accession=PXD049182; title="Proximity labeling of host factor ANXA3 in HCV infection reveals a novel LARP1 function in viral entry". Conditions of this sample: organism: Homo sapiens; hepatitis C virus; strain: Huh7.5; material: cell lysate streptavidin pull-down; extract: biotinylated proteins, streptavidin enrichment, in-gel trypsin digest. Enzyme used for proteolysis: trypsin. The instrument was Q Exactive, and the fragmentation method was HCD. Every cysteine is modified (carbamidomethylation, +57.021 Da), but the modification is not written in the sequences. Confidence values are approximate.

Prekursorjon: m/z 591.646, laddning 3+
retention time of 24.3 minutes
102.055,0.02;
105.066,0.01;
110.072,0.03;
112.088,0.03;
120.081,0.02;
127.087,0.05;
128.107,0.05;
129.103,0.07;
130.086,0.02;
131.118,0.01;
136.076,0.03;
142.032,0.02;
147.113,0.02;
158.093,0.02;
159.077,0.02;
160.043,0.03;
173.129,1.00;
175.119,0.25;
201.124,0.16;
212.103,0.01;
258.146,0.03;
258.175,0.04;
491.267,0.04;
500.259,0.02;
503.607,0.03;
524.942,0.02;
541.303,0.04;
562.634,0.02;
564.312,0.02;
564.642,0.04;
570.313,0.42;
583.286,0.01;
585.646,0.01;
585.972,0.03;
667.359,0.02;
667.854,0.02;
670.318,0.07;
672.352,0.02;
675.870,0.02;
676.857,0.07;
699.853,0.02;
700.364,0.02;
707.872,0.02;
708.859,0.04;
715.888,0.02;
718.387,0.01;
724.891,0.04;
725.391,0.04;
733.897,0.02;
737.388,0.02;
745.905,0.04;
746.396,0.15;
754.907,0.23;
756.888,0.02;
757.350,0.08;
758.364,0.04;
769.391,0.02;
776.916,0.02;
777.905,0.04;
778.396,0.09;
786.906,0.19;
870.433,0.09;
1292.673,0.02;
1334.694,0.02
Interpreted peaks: 175.12 is y1, 258.18 is y4^2, 672.35 is y12^2, 707.87 is y13^2, 786.91 is y15^2, 524.94 is y15^3, 562.63 is y16^3, 201.12 is b2, 258.15 is b3, 158.09 is y1-NH3, 675.87 is y13-CH4SO^2, 754.91 is y15-CH4SO^2, 777.91 is y15-H2O^2, 778.40 is y15-NH3^2, 173.13 is a2, 570.31 is precursor-CH4SO^3, 585.65 is precursor-H2O^3, 585.97 is precursor-NH3^3, 159.08 is internal GT, 102.06 is immonium E, 112.09 is immonium R-NH3
First choice: SIGTANRPM(+15.99)GAGEALRR
Est. probability: 90%
Other candidates: none close
Modified residues: oxidation on M9 | Calculated mass: 1771.9111 Da | Matched intensity: 64% | Bonds covered: 7 of 16 | Protein match: Interleukin enhancer-binding factor 3 (ILF3, Q12906) | Location: 258-274